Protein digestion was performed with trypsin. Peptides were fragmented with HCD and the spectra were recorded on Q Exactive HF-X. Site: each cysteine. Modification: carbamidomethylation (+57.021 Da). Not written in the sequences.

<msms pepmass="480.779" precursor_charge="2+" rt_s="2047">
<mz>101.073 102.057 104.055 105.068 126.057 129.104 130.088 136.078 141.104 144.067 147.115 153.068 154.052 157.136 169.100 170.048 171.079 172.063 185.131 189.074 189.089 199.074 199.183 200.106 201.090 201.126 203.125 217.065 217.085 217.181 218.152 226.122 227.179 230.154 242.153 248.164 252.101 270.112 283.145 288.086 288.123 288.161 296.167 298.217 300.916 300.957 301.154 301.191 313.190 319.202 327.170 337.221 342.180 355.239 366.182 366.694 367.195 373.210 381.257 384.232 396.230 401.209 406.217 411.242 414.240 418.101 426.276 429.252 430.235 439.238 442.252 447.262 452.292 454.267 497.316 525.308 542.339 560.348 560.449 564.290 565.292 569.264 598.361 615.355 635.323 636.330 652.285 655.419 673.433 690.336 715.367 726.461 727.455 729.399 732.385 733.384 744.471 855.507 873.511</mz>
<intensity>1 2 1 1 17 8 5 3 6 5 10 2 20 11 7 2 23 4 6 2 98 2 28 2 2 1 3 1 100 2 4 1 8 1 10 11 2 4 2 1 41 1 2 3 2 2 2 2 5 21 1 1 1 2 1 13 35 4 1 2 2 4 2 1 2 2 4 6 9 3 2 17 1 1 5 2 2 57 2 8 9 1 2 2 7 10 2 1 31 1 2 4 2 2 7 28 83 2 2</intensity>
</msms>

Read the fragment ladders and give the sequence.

The precursor's neutral mass is 959.543 Da, given m/z 480.779 and charge 2+.

Stepping through the y ions from the C-terminus, beginning from water plus a proton (19.018):
y1 147.115: +128.097 = K
y2 248.164: +101.049 = T
y3 319.202: +71.038 = A
y4 447.262: +128.060 = Q
y5 560.348: +113.086 = L/I
y6 673.433: +113.085 = L/I
y7 744.471: +71.038 = A
y8 873.511: +129.040 = E
Remaining mass between the last y ion and MH+: 87.04 = S

From a start of one proton (1.007), the b ions read from the N-terminal end:
b2 217.085: +216.078 = a gap that fits D + T, or E + S (order open)
b3 288.123: +71.038 = A
b4 401.209: +113.086 = L/I

Result: SEAILQATK, 959.529 Da (calculated). The mass differences alone cannot distinguish L from I.

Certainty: secure
Labelled peaks: [(101.073, "immonium Q"), (102.057, "immonium E"), (129.104, "y1-H2O"), (130.088, "y1-NH3"), (147.115, "y1"), (157.136, "int(AI-CO)"), (185.131, "int(AI)"), (189.089, "a2"), (199.074, "b2-H2O"), (200.106, "int(QA)"), (201.090, "int(EA)"), (217.085, "b2"), (230.154, "y2-H2O"), (242.153, "int(LQ)"), (248.164, "y2"), (270.112, "b3-H2O"), (283.145, "int(QAT-H2O)"), (288.123, "b3"), (298.217, "int(AIL)"), (301.154, "int(QAT)"), (301.191, "y3-H2O"), (313.190, "int(LQA)"), (319.202, "y3"), (337.221, "y6++"), (355.239, "int(ILQ)"), (373.210, "a4"), (401.209, "b4"), (414.240, "int(LQAT)"), (426.276, "int(AILQ)"), (429.252, "y4-H2O"), (430.235, "y4-NH3"), (447.262, "y4"), (542.339, "y5-H2O"), (560.348, "y5"), (655.419, "y6-H2O"), (673.433, "y6"), (726.461, "y7-H2O"), (744.471, "y7"), (855.507, "y8-H2O"), (873.511, "y8")]
Likely interfering peptide: IIPAGTGMAK, charge 2, m/z 479.78; its peaks: y2 218.152, b2 227.179, y4 406.217, b5 452.292, y6 564.290, y7 635.323, y8 732.385